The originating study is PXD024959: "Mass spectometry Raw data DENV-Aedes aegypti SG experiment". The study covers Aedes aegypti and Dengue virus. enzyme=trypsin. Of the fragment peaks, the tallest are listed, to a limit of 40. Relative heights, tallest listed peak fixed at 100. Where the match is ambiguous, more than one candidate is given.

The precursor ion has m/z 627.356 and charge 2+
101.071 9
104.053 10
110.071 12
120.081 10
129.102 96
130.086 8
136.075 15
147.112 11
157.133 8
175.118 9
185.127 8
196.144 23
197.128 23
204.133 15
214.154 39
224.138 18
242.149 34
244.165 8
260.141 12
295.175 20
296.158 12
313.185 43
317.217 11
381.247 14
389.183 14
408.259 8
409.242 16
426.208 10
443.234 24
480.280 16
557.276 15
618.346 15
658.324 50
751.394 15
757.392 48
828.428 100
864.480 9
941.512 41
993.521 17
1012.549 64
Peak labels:
101.07  a1
157.13  int. LA-CO
175.12  y1
185.13  int. LA
214.15  a2
224.14  b2-H2O
242.15  b2
295.18  b3-H2O
296.16  b3-NH3
313.19  b3
408.26  b4-H2O
409.24  b4-NH3
426.21  y4-NH3
443.23  y4
480.28  b5-NH3
557.28  y5
618.35  p-H2O++
658.32  y6
757.39  y7
828.43  y8
941.51  y9
1012.55  y10
Candidate: QLAIAVTNPNGR
ID confidence: 0.90
Mods: none | Formula: C53H92N18O17 | Theoretical neutral mass: 1252.6888 Da | Share of listed intensity explained: 65% | Backbone bonds with an ion: 8 of 11 | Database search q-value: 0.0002 | From protein: 60S ribosomal protein L32 (AaeL_AAEL003396, Q17FL6) | Protein positions: 116-127 | Neutral mass: 1252.697 Da | Order not shown by the fragments: Q1-L2, P9-G11